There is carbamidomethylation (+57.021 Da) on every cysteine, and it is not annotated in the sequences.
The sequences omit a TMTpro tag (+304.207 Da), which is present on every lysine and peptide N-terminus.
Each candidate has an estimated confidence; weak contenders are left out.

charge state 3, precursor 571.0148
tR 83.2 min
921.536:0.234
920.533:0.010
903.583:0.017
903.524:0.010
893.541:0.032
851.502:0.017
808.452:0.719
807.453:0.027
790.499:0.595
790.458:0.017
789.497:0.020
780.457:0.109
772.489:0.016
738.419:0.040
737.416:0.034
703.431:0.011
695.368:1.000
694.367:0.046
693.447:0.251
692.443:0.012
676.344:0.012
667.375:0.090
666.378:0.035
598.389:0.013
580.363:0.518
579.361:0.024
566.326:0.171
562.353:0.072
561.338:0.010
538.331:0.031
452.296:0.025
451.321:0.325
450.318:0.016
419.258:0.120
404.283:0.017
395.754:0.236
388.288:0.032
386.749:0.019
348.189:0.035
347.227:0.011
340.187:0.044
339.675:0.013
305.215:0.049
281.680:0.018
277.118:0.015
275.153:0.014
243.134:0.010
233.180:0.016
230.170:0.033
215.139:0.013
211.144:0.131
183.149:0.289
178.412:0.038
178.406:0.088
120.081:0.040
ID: NFEILPLEK (very strong, 99%)
Elemental formula: C68[13C]14H133N13[15N]4O21; Precursor mass error: +0.7 ppm; Explained intensity: 89%; Bond coverage: 8 of 8; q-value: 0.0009; Protein's organism: Homo sapiens
Assigned peaks: 120.081 immonium F | 183.149 int(LP-CO) | 211.144 int(LP) | 215.139 int(EI-CO) | 243.134 int(EI) | 277.118 int(FE) | 281.680 y2-H2O++ | 305.215 intact tag | 340.187 int(PLE) | 347.227 y3++ | 386.749 y4-H2O++ | 395.754 y4++ | 419.258 b1+ | 451.321 y1+ | 452.296 y5++ | 538.331 a2+ | 562.353 y2-H2O+ | 566.326 b2+ | 580.363 y2+ | 667.375 a3+ | 693.447 y3+ | 695.368 b3+ | 772.489 y4-H2O+ | 780.457 a4+ | 790.499 y4+ | 808.452 b4+ | 893.541 a5+ | 903.524 b5-H2O+ | 903.583 y5+ | 921.536 b5+

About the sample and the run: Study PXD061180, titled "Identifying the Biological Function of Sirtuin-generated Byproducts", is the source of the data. Species sampled: Homo sapiens. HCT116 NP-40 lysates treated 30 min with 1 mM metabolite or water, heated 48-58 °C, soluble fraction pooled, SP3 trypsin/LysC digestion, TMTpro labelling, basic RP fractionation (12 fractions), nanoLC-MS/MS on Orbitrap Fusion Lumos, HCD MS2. Sample conditions: strain: HCT116; material: cell lysate; extract: soluble fraction after 48-58 °C heat gradient; multiplexed treatments: water control, O-acetyl-ADP-ribose, ADP-ribose, nicotinamide, NAD, AMP (1 mM each). The digestion used trypsin. MS/MS on Orbitrap Fusion Lumos, fragmentation by HCD.